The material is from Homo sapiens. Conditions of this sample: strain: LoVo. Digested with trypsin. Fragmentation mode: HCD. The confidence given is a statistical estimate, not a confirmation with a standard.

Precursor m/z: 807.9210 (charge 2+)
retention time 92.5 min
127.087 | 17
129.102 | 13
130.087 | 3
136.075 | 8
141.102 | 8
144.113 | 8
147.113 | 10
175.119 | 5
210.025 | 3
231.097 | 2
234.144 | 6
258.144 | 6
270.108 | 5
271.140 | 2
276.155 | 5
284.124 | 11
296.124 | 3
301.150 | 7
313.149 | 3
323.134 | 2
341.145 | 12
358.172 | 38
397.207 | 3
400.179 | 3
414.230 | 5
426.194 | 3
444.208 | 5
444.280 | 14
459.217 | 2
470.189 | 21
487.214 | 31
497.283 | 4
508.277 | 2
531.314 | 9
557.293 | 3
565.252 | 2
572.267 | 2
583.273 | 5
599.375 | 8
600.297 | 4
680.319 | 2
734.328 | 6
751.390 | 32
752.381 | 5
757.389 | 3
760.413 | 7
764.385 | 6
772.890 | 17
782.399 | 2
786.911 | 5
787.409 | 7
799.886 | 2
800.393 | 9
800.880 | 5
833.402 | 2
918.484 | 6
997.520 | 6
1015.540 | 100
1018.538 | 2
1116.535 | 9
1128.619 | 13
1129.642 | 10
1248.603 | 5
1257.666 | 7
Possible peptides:
1) (+43.01)-DAKEIPSATQSPISK | firm
Mods: carbamylation on the N-terminus
Monoisotopic mass: 1613.8261 Da
Precursor error: +0.9 ppm
Residues the ladder does not order: D1-K3, S7-A8, T9-Q10, P12-I13
Assignments:
y1 +K 147.11
y2 +S 234.14
y4 +PI 444.28
y5 +S 531.31
y7 +TQ 760.41
y9 +SA 918.48
y10 +P 1015.54
y10^2 508.28
y11 +I 1128.62
y12 +E 1257.67
b3 +(+43.01)-DAK 358.17
b4 +E 487.21
b5 +I 600.30
y1-18 129.10
y1-17 130.09
y10-18 997.52
b3-17 341.15
b4-17 470.19
b5-17 583.27
b6-17 680.32
a4 459.22
internal KE 258.14
internal ATQ 301.15
internal QSP 313.15
internal PSATQS 572.27